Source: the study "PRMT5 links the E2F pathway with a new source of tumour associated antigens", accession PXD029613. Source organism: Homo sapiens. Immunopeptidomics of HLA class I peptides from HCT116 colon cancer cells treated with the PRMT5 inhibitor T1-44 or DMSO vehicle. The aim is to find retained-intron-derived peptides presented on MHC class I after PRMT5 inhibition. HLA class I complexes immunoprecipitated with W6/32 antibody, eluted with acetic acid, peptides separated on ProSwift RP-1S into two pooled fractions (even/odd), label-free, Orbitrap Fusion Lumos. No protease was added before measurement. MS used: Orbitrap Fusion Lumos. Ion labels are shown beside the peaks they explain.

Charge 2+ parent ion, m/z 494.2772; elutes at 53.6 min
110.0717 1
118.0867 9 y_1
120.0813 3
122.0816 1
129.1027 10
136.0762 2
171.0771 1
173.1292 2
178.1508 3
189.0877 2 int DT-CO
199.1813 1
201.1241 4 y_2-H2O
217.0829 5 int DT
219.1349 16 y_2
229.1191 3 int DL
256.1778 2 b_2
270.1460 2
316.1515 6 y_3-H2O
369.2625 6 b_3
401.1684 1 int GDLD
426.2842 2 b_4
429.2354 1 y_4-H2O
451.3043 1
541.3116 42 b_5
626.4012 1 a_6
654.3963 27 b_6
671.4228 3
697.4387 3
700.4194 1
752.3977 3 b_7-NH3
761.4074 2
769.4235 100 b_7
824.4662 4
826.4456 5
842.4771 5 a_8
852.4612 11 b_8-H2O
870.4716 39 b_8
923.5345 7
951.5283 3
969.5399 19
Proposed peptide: RVIGDLDTV (99%)
Mods: none | Calculated mass: 986.5397 Da | Error: +0.2 ppm | Share of listed intensity explained: 79% | Backbone bonds with an ion: 7 of 8 | Protein match: E3 ubiquitin-protein ligase MIB2 (MIB2, Q96AX9) | Residues: 335-343